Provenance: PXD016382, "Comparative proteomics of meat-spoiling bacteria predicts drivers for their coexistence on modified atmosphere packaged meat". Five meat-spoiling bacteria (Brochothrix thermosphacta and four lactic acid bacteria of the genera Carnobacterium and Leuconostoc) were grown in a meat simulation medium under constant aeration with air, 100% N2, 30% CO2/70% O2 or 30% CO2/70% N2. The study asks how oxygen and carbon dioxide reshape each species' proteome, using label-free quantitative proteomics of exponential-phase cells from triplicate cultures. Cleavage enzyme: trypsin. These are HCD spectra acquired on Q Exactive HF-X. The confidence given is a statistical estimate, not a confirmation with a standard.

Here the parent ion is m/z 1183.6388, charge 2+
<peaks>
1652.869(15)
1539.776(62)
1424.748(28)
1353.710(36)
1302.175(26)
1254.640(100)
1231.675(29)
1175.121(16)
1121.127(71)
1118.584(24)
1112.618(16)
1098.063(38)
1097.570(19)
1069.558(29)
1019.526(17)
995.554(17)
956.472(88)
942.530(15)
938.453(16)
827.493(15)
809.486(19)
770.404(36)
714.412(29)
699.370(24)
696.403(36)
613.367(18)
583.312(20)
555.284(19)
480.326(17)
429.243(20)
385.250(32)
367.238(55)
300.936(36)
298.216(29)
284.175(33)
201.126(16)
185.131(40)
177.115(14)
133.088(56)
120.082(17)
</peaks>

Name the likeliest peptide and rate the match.
ALLSLDTIDAVANIGEAGNMLHK
Chance of being right: 99%

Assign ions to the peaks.
| m/z | ion |
|---|---|
| 185.13 | b(2) |
| 201.13 | internal LS |
| 284.18 | y(2) |
| 298.22 | b(3) |
| 367.24 | b(4)-H2O |
| 385.25 | b(4) |
| 429.24 | internal LSLD |
| 480.33 | b(5)-H2O |
| 613.37 | b(6) |
| 696.40 | b(7)-H2O |
| 699.37 | y(6) |
| 714.41 | b(7) |
| 770.40 | y(7) |
| 809.49 | b(8)-H2O |
| 827.49 | b(8) |
| 942.53 | b(9) |
| 956.47 | y(9) |
| 995.55 | b(10)-H2O |
| 1069.56 | y(10) |
| 1175.12 | precursor-NH3^2 |
| 1254.64 | y(12) |
| 1353.71 | y(13) |
| 1424.75 | y(14) |
| 1539.78 | y(15) |
| 1652.87 | y(16) |

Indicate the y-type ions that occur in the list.
y2, y6, y7, y9, y10, y12, y13, y14, y15 and y16.

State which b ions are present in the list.
b2, b3, b4, b6, b7, b8 and b9.